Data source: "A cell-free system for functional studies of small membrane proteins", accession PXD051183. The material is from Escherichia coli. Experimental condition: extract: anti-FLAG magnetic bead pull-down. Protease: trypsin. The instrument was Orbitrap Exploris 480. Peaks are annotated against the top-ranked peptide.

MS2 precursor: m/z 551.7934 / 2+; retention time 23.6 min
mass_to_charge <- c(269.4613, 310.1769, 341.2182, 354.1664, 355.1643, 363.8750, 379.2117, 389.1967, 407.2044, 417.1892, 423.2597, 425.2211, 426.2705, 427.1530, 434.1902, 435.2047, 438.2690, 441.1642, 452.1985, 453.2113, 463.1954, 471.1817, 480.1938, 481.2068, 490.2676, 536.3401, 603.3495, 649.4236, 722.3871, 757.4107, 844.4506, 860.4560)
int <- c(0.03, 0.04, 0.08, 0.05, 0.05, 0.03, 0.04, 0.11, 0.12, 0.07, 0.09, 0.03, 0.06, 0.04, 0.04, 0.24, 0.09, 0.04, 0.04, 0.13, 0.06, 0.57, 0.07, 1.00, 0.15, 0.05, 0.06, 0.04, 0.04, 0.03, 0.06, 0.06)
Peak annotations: 490.2676 -> y4+; 603.3495 -> y5+; 860.4560 -> y7+; 426.2705 -> y4-CH4SO+; 354.1664 -> b3-H2O+
Ranked matches: {"EIEQLPM[+15.9949]VK": "good, 90%"}
Mods: oxidation on M7; Molecular formula: C48H83N11O16S; Intensity explained: 11%; Bond coverage: 3 of 8; Source protein: PTS system trehalose-specific EIIBC component (treB, P36672); Species: Escherichia coli